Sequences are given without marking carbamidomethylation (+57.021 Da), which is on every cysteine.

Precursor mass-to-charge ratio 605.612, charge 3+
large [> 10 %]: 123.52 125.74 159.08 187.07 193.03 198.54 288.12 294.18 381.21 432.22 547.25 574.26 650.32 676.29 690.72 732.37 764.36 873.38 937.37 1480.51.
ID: DATPPVSPINM[+15.9949]EDQER [90%]
Formula: C74H119N21O30S; Calculated mass: 1813.8152 Da; Taxon: Homo sapiens
Explained peaks:
159.08 a2
187.07 b2
288.12 b3
294.18 internal-PPV
381.21 internal-PPVS
432.22 y3
547.25 y4
574.26 y9^2+
650.32 b7-H2O
676.29 y5
732.37 y13-CH4SO^2+
764.36 y13^2+
873.38 y7-CH4SO
937.37 y7

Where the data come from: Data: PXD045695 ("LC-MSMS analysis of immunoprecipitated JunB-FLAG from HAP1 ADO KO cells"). The sample comes from Homo sapiens. The study asks whether N-terminal cysteine proteins are acetylated by NatA or oxidised by the oxygen-sensing enzyme ADO. Here, FLAG-tagged JunB was immunoprecipitated from ADO knockout HAP1 cells treated with control siRNA or siRNA against NAA10 or NAA20, with two biological replicates each. The JunB N-terminal acetylation status was then determined by LC-MS/MS. Experimental condition: strain: HAP1; material: cells; genotype: ADO knockout, transfected with JUNB-FLAG plasmid; health: chronic myelogenous leukemia derived cell line; treatment: non-targeting control siRNA; dose: 25 nM siRNA; medium: IMDM; extract: JUNB-FLAG immunoprecipitation (Flag-Trap), Arg-C digest. Instrument: Orbitrap Eclipse, HCD.